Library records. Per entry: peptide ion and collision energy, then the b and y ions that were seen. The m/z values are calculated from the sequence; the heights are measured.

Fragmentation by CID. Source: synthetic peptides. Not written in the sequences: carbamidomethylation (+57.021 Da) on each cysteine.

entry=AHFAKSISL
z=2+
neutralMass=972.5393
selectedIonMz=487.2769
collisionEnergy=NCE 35
mass|relative abundance|label
842.45|4|b8
765.45|100|y7
755.42|9|b7
642.34|3|b6
618.38|31|y6
555.30|3|b5
547.34|12|y5
451.76|35|y8^2
427.21|5|b4
421.73|14|b8^2
378.21|3|b7^2
356.17|28|b3
219.13|12|y2
209.10|63|b2
END

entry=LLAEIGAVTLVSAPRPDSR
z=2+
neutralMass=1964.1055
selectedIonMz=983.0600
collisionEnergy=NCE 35
mass|relative abundance|label
1791.00|3|b18
1703.97|100|b17
1491.89|9|b15
1425.78|4|y14
1368.76|2|y13
1297.72|3|y12
1238.74|1|b13
1198.65|7|y11
1097.61|3|y10
1080.67|5|b11
926.52|3|y18^2
885.45|8|y8
869.98|7|y17^2
868.51|12|b9
852.49|1|b17^2
834.46|2|y16^2
798.42|5|y7
794.97|2|b16^2
769.94|19|y15^2
767.47|2|b8
727.38|6|y6
713.39|4|y14^2
684.88|1|y13^2
668.40|3|b7
649.36|1|y12^2
599.83|2|y11^2
474.23|4|y4
427.26|3|b4
END

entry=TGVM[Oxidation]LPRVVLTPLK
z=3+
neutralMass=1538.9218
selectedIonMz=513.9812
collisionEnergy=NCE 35
mass|relative abundance|label
870.49|1|b8
769.52|2|y7
719.94|49|y13^2
697.42|4|b13^2
691.43|63|y12^2
670.45|4|y6
641.90|100|y11^2
640.87|11|b12^2
592.35|2|b11^2
571.38|7|y5
568.38|24|y10^2
541.82|2|b10^2
485.28|10|b9^2
463.31|3|y8^2
458.30|3|y4
435.75|7|b8^2
405.18|6|b4
386.21|2|b7^2
385.26|4|y7^2
357.25|5|y3
286.19|2|y5^2
258.14|4|b3
229.65|1|y4^2
159.08|4|b2
END

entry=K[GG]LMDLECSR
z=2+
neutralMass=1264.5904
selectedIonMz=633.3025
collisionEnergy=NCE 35
mass|relative abundance|label
1091.49|1|b8
1023.46|9|y8
1004.45|4|b7
910.38|100|y7
844.42|10|b6
779.34|49|y6
715.38|11|b5
664.31|28|y5
602.30|19|b4
551.22|24|y4
487.27|29|b3
422.72|2|b6^2
422.18|17|y3
356.23|23|b2
262.15|3|y2
END

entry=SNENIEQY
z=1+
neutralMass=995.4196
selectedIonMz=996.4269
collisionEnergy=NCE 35
mass|relative abundance|label
815.35|100|b7
795.35|9|y6
687.29|49|b6
666.31|12|y5
558.25|76|b5
552.27|6|y4
445.17|8|b4
439.18|6|y3
331.12|2|b3
310.14|1|y2
END

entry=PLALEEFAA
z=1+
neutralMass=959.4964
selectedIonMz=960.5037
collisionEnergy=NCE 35
mass|relative abundance|label
871.46|100|b8
800.42|66|b7
750.37|2|y7
679.33|4|y6
653.35|31|b6
566.25|2|y5
524.31|17|b5
395.27|5|b4
282.18|2|b3
END

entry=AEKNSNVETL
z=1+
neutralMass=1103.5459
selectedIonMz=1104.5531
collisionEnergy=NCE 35
mass|relative abundance|label
973.46|75|b9
904.47|100|y8
872.41|61|b8
776.38|4|y7
743.37|99|b7
644.30|44|b6
575.30|9|y5
530.26|8|b5
443.22|30|b4
362.19|2|y3
END

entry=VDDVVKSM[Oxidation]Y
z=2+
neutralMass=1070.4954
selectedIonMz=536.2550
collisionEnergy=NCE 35
mass|relative abundance|label
972.43|7|y8
890.43|33|b8
857.41|50|y7
743.39|8|b7
742.38|16|y6
656.36|4|b6
643.31|100|y5
544.24|41|y4
528.27|47|b5
486.72|3|y8^2
445.72|14|b8^2
429.20|47|b4
416.15|12|y3
371.69|2|y6^2
330.13|33|b3
329.12|3|y2
215.10|22|b2
182.08|17|y1
END

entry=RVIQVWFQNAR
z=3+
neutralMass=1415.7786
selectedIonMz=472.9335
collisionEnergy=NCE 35
mass|relative abundance|label
929.54|3|b7
920.47|3|y7
821.41|18|y6
782.47|28|b6
635.33|100|y5
630.85|5|y10^2
621.84|8|b10^2
596.39|82|b5
586.32|11|b9^2
581.31|3|y9^2
529.30|20|b8^2
524.77|3|y8^2
497.32|26|b4
488.26|52|y4
465.27|59|b7^2
460.74|23|y7^2
411.21|54|y6^2
391.74|87|b6^2
369.26|11|b3
360.20|21|y3
318.17|30|y5^2
298.70|15|b5^2
256.18|3|b2
249.16|11|b4^2
246.16|11|y2
244.63|10|y4^2
185.13|7|b3^2
175.12|15|y1
END

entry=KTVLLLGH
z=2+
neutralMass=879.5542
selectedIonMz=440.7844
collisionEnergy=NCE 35
mass|relative abundance|label
752.47|100|y7
725.49|25|b7
668.47|18|b6
651.42|49|y6
555.39|20|b5
552.35|27|y5
376.74|2|y7^2
363.25|33|b7^2
329.22|4|b3
326.18|37|y3
276.68|2|y5^2
230.15|5|b2
213.10|67|y2
156.08|59|y1
END

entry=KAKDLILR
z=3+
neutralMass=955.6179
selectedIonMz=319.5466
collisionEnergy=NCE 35
mass|relative abundance|label
514.37|18|y4
414.77|45|y7^2
401.29|36|y3
335.22|18|b6^2
288.20|100|y2
278.68|9|b5^2
201.15|9|y3^2
END

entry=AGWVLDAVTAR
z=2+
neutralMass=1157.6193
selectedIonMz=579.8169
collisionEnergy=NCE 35
mass|relative abundance|label
984.51|3|b10
913.48|10|b9
844.49|34|y8
812.43|30|b8
745.42|100|y7
713.36|16|b7
642.32|11|b6
632.34|75|y6
544.30|3|y10^2
527.30|36|b5
517.31|20|y5
515.79|31|y9^2
446.27|25|y4
414.21|35|b4
347.20|37|y3
315.15|26|b3
246.16|8|y2
175.12|3|y1
END

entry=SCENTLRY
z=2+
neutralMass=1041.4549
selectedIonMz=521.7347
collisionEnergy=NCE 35
mass|relative abundance|label
861.39|29|b7
795.40|90|y6
705.29|10|b6
666.36|40|y5
592.20|10|b5
552.31|21|y4
491.16|9|b4
478.22|12|y7^2
451.27|23|y3
431.20|100|b7^2
377.11|18|b3
338.18|42|y2
248.07|40|b2
182.08|14|y1
END

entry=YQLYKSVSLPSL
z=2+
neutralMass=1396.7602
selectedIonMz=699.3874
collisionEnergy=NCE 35
mass|relative abundance|label
1106.65|18|y10
1082.59|100|b9
993.56|12|y9
969.50|9|b8
882.47|12|b7
830.50|6|y8
783.40|2|b6
633.84|5|b11^2
617.86|3|y11^2
615.37|2|y6
590.32|4|b10^2
568.28|6|b4
553.83|2|y10^2
541.80|3|b9^2
516.30|5|y5
497.28|2|y9^2
485.26|1|b8^2
429.27|6|y4
405.21|6|b3
316.19|57|y3
292.13|11|b2
219.13|2|y2
END